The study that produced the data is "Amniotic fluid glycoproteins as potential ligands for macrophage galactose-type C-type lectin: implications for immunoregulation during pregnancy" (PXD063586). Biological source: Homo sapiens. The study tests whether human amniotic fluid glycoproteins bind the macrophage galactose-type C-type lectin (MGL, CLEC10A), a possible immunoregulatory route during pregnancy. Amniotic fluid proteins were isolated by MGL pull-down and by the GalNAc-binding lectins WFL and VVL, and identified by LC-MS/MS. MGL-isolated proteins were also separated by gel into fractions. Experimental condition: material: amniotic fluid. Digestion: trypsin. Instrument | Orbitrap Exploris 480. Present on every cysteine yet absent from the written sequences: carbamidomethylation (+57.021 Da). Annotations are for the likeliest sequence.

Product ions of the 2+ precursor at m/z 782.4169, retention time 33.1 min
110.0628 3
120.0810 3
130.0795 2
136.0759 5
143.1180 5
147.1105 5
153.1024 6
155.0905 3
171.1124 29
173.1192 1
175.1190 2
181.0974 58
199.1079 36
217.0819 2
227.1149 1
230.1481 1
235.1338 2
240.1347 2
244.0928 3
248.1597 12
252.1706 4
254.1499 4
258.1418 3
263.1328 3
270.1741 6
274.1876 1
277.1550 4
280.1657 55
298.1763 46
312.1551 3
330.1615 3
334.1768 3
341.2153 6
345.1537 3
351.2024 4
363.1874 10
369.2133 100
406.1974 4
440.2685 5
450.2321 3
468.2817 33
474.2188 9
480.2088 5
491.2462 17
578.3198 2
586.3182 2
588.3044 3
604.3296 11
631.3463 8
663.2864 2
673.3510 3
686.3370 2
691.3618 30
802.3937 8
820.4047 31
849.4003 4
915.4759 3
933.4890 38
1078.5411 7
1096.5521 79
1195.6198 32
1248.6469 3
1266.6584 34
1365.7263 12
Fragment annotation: 147.1105 (y1 +K) | 248.1597 (y2 +T) | 363.1874 (y3 +D) | 491.2462 (y4 +Q) | 604.3296 (y5 +L) | 691.3618 (y6 +S) | 820.4047 (y7 +E) | 933.4890 (y8 +L) | 1096.5521 (y9 +Y) | 1195.6198 (y10 +V) | 1266.6584 (y11 +A) | 1365.7263 (y12 +V) | 199.1079 (b2 +(+26)-AT) | 298.1763 (b3 +V) | 369.2133 (b4 +A) | 468.2817 (b5 +V) | 631.3463 (b6 +Y) | 230.1481 (y2-H2O) | 474.2188 (y4-NH3) | 586.3182 (y5-H2O) | 673.3510 (y6-H2O) | 802.3937 (y7-H2O) | 915.4759 (y8-H2O) | 1078.5411 (y9-H2O) | 1248.6469 (y11-H2O) | 181.0974 (b2-H2O) | 280.1657 (b3-H2O) | 351.2024 (b4-H2O) | 171.1124 (a2) | 341.2153 (a4) | 217.0819 (internal ES) | 244.0928 (internal QD) | 277.1550 (internal YL) | 334.1768 (internal AVY) | 406.1974 (internal YLE) | 136.0759 (Imm-Y)
Match: (+26)-ATVAVYLESLQDTK - 0.90
Mods: an acetaldehyde adduct on the N-terminus; Precursor mass error: +0.0 ppm; Cleavages seen: 12 of 13